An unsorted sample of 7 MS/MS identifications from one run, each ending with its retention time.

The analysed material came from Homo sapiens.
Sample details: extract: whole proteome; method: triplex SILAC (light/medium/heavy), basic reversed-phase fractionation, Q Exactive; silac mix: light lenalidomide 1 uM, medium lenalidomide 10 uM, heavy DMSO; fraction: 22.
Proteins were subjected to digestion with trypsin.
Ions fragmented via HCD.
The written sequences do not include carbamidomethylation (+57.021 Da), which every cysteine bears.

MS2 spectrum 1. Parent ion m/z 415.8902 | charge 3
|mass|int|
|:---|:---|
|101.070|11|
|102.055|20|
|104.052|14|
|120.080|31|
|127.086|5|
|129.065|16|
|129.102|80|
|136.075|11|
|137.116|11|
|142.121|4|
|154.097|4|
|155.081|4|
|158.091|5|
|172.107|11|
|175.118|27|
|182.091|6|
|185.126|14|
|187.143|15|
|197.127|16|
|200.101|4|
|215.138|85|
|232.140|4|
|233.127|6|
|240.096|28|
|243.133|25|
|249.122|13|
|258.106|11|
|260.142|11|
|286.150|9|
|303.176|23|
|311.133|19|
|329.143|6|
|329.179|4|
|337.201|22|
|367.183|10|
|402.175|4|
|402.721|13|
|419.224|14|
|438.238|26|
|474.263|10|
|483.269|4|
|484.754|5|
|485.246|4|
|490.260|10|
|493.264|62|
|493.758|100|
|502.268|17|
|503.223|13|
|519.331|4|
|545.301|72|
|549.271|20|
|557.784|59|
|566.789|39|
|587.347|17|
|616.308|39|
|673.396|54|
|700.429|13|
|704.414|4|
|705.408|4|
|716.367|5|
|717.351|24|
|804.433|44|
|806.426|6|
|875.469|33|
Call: LEQAMKEIQR [99%]
Identified fragments:
- y8-NH3^2+, 493.758
- a2, 215.138
- y4, 545.301
- y8-H2O^2+, 493.264
- y9-H2O^2+, 557.784
- y5, 673.396
- y6, 804.433
- y9^2+, 566.789
- y7, 875.469
- internal-EQ-H2O, 240.096
- y1, 175.118
- y7^2+, 438.238
- b2, 243.133
- y2, 303.176
- y5^2+, 337.201
- immonium E, 102.055
- internal-EQA-H2O, 311.133
- y8^2+, 502.268
- immonium M, 104.052
- y6^2+, 402.721
- internal-QA-CO, 172.107
- internal-MK, 260.142
- immonium Q, 101.070
- internal-EQ, 258.106
- y2-NH3, 286.150
- internal-EQA, 329.143
- y1-NH3, 158.091
- internal-QA, 200.101
Recorded at 26.2 min

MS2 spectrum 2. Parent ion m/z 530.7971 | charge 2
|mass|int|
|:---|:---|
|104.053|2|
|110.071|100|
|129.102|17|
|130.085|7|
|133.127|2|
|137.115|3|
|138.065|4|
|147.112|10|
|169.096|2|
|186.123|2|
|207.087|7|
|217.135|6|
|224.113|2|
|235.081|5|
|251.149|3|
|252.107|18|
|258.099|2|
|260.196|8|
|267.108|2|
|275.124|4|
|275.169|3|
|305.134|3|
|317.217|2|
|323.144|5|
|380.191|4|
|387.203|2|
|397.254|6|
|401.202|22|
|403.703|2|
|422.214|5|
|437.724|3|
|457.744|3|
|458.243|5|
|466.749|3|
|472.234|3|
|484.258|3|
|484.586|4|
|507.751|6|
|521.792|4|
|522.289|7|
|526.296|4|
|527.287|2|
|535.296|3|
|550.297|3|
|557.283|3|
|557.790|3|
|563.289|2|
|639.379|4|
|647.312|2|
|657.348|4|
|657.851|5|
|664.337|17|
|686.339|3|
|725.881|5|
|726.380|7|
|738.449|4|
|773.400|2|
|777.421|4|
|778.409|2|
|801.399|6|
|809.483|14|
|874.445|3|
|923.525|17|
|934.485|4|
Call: HNAVIEHLK [99%]
Identified fragments:
- immonium H, 110.071
- b7^2+, 401.202
- b2, 252.107
- b6, 664.337
- y8, 923.525
- y1-H2O, 129.102
- y7, 809.483
- y1, 147.112
- y2, 260.196
- y1-NH3, 130.085
- y3, 397.254
- b7, 801.399
- b4, 422.214
- b3, 323.144
- b2-NH3, 235.081
- y5, 639.379
- precursor-H2O^2+, 521.792
- y6, 738.449
- y4, 526.296
- internal-IEH, 380.191
- internal-HL, 251.149
- b5, 535.296
- b8^2+, 457.744
- b3-H2O, 305.134
- internal-EH, 267.108
- b6-NH3, 647.312
- a7, 773.400
- a2, 224.113
Recorded at 19.9 min

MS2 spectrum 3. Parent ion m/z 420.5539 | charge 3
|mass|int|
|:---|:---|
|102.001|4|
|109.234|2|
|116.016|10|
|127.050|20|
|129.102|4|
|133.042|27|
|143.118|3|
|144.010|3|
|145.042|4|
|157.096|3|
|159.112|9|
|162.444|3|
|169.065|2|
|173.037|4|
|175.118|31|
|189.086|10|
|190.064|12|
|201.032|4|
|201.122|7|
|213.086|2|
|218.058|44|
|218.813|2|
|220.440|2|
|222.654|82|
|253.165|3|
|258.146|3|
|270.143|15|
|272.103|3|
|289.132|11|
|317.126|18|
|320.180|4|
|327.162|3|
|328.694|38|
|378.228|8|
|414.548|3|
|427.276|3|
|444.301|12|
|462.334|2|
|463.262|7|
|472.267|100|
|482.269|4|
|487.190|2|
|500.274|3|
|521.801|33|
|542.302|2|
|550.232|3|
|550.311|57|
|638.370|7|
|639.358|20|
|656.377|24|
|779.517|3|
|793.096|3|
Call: CGVTSVPDIRR [99%]
Identified fragments:
- y8^2+, 472.267
- y3^2+, 222.654
- y10^2+, 550.311
- b2, 218.058
- y5^2+, 328.694
- y9^2+, 521.801
- y1, 175.118
- a1, 133.042
- y5, 656.377
- y5-NH3, 639.358
- b3, 317.126
- a2, 190.064
- y3, 444.301
- a3, 289.132
- internal-TS, 189.086
- y6^2+, 378.228
- y8-H2O^2+, 463.262
- internal-VT, 201.122
- y5-H2O, 638.370
- y5-NH3^2+, 320.180
- internal-PDIR, 482.269
- internal-GV-CO, 129.102
- precursor-H2O^3+, 414.548
- internal-GVT, 258.146
- internal-GV, 157.096
- y3-NH3, 427.276
- y4-NH3, 542.302
- b5-H2O, 487.190
- internal-PD, 213.086
Recorded at 34.8 min

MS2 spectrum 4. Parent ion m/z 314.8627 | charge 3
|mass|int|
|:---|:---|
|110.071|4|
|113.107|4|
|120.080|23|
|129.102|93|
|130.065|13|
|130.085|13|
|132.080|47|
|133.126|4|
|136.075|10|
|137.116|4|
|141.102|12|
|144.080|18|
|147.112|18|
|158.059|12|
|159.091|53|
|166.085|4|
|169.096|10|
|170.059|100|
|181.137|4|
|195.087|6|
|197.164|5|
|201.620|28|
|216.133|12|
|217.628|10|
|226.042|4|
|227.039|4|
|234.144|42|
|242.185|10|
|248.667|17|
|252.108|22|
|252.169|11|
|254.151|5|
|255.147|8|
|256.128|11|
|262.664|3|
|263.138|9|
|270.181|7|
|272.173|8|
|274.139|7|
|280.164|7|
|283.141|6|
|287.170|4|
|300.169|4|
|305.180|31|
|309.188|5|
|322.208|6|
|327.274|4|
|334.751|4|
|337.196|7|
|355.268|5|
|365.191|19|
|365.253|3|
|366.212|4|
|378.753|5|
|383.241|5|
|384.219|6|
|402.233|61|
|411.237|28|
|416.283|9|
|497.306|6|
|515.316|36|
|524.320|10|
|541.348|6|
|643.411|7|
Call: WLKLPASK [99%]
Identified fragments:
- y1-H2O, 129.102
- y4, 402.233
- immonium W, 159.091
- y2, 234.144
- y5, 515.316
- y3, 305.180
- y4^2+, 201.620
- b3-NH3, 411.237
- y1, 147.112
- y1-NH3, 130.085
- y2-H2O, 216.133
- internal-PA-CO, 141.102
- internal-PAS, 256.128
- internal-PA, 169.096
- b4-NH3, 524.320
- internal-LK, 242.185
- a2, 272.173
- y6, 643.411
- y4-H2O, 384.219
- b4, 541.348
- y6^2+, 322.208
- y5-H2O, 497.306
- y7^2+, 378.753
- precursor-NH3^3+, 309.188
- internal-LKL, 355.268
- b2, 300.169
- y3-H2O, 287.170
- b4-NH3^2+, 262.664
Recorded at 41.6 min

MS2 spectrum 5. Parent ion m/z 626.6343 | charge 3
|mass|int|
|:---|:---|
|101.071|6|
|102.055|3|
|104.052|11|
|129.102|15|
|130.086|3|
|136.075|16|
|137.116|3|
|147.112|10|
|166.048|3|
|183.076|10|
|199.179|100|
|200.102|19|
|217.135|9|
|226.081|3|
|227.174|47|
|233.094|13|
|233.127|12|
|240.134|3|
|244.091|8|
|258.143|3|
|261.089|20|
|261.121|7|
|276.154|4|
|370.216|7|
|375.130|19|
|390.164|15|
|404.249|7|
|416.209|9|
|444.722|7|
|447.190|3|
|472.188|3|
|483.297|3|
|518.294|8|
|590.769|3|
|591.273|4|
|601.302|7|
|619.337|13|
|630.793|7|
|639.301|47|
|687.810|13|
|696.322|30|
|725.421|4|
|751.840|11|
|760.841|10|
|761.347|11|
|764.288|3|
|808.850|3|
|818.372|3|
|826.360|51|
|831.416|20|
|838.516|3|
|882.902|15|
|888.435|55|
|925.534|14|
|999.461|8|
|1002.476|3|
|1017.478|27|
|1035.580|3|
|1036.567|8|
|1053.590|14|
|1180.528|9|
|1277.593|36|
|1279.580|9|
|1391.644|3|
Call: LLMENPYEGPDSQKEK [99%]
Identified fragments:
- a2, 199.179
- y8, 888.435
- y14^2+, 826.360
- y11^2+, 639.301
- b2, 227.174
- y11, 1277.593
- y12^2+, 696.322
- y9, 1017.478
- internal-ME, 261.089
- y7, 831.416
- internal-MEN, 375.130
- immonium Y, 136.075
- y15^2+, 882.902
- y1-H2O, 129.102
- internal-PYE, 390.164
- y12-NH3^2+, 687.810
- internal-ME-CO, 233.094
- y5, 619.337
- internal-PY-CO, 233.127
- y13^2+ isotope, 761.347
- immonium M, 104.052
- y13-H2O^2+, 751.840
- y13^2+, 760.841
- y1, 147.112
- y7^2+, 416.209
- internal-EN, 244.091
- y9-H2O, 999.461
- y3, 404.249
- y8^2+, 444.722
- internal-PY, 261.121
- y11-NH3^2+, 630.793
- b5, 601.302
- immonium Q, 101.071
- y10^2+ isotope, 591.273
- y2, 276.154
- immonium E, 102.055
- y10^2+, 590.769
- y1-NH3, 130.086
- y2-H2O, 258.143
- y12, 1391.644
- internal-EN-H2O, 226.081
Recorded at 43.0 min

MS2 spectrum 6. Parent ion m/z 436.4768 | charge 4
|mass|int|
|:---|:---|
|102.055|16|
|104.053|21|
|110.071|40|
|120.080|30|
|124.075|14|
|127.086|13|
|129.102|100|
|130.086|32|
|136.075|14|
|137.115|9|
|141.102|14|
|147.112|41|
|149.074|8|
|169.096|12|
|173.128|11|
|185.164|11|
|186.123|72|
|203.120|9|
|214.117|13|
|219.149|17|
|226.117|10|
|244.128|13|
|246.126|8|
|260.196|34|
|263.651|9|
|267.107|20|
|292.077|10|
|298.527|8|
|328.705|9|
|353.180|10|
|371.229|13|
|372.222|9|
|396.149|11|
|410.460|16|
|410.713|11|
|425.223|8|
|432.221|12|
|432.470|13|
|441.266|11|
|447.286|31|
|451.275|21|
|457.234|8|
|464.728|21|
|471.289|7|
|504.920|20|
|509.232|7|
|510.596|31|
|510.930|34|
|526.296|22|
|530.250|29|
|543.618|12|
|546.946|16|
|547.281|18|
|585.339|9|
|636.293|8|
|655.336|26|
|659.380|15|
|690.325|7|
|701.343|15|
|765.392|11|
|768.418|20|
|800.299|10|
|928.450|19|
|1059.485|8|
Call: NVKDKVMCIEHEIK [99%]
Identified fragments:
- y1-H2O, 129.102
- a2, 186.123
- y1, 147.112
- immonium H, 110.071
- y12^3+ isotope, 510.930
- y2, 260.196
- y1-NH3, 130.086
- y12^3+, 510.596
- y8^2+, 530.250
- y5, 655.336
- y4, 526.296
- y7^2+, 464.728
- immonium M, 104.053
- y6, 768.418
- internal-EH, 267.107
- y7, 928.450
- immonium E, 102.055
- y11^2+, 701.343
- precursor-NH3^4+ isotope, 432.470
- y3-H2O, 371.229
- internal-KD, 244.128
- b2, 214.117
- y13^3+, 543.618
- precursor-NH3^4+, 432.221
- internal-EHE, 396.149
- y12^2+, 765.392
- internal-MC, 292.077
- internal-KDK, 372.222
- y4^2+, 263.651
- y8, 1059.485
- b4, 457.234
- internal-IEHE, 509.232
- internal-VKDK, 471.289
Recorded at 43.6 min

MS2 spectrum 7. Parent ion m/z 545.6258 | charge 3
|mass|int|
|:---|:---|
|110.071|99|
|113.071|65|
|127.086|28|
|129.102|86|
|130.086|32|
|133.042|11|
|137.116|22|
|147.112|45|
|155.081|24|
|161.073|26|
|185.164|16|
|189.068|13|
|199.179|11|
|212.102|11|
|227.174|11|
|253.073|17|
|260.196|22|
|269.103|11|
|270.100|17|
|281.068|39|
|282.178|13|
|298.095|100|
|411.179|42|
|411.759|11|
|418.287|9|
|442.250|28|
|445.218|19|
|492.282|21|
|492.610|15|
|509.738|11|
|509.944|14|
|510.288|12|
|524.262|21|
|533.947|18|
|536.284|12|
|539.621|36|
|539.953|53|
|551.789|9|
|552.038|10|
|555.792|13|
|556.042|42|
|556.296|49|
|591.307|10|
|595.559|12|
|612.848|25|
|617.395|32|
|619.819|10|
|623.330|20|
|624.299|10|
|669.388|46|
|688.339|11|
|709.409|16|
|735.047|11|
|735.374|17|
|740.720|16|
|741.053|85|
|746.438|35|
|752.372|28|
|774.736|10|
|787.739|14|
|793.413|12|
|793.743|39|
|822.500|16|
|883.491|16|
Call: CHLLVEHETQKLK [99%]
Identified fragments:
- b2, 298.095
- immonium H, 110.071
- y1-H2O, 129.102
- precursor-NH3^3+, 539.953
- y11^2+, 669.388
- y1, 147.112
- b3, 411.179
- precursor-H2O^3+, 539.621
- y6, 746.438
- y1-NH3, 130.086
- y5, 617.395
- b6, 752.372
- y7^2+, 442.250
- y10^2+, 612.848
- y2, 260.196
- b4, 524.262
- y12^3+, 492.282
- b5, 623.330
- b7^2+, 445.218
- a2, 270.100
- y7, 883.491
- internal-LL-CO, 199.179
- a1, 133.042
- b8^2+, 509.738
- internal-LL, 227.174
- b11^2+, 688.339
Recorded at 24.1 min